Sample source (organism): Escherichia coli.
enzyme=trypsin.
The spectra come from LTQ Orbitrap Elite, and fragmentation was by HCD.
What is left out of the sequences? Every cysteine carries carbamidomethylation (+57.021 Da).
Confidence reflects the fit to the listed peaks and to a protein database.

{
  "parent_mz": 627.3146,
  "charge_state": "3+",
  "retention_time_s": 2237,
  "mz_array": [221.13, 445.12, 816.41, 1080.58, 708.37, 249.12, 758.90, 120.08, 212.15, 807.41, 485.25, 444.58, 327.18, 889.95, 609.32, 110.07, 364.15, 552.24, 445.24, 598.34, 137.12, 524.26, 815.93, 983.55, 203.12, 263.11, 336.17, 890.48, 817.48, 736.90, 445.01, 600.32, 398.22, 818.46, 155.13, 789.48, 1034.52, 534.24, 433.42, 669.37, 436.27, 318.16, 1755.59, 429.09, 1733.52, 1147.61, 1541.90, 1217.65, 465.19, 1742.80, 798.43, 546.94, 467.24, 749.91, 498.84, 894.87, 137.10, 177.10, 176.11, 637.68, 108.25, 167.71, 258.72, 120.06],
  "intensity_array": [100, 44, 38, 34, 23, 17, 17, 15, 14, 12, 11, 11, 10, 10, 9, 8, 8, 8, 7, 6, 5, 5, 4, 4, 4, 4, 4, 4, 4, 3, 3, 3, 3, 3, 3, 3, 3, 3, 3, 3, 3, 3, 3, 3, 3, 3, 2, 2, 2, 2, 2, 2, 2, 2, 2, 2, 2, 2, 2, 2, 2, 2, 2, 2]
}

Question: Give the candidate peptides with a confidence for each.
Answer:
* TFDTPTHPNSLALSADGK(+8)	confident, 99%

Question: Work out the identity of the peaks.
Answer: immonium H at 110.07; immonium F at 120.08; y1-H2O+ at 137.12; y1+ at 155.13; y2+ at 212.15; a2+ at 221.13; b2+ at 249.12; int FD at 263.11; int PTH-H2O at 318.16; y3+ at 327.18; int PTH at 336.17; b3+ at 364.15; y4+ at 398.22; b4+ at 465.19; y5+ at 485.25; y12-H2O++ at 600.32; y12++ at 609.32; y7+ at 669.37; y14++ at 708.37; y15++ at 758.90; y16-H2O++ at 807.41; y16++ at 816.41; y17++ at 889.95; y11+ at 1080.58; y12+ at 1217.65

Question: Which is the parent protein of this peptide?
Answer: Uncharacterized protein YncE (yncE, Q8X9X2), residues 309 to 326.

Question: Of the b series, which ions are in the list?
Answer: b2, b3 and b4.

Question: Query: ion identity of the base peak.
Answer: The ion a2+ gives the peak at m/z 221.13; it corresponds to the first 2 residues (TF), charge 1+, minus CO.

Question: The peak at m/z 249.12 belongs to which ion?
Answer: That's b2+ at m/z 249.12, in other words the first 2 residues (TF), charge 1+.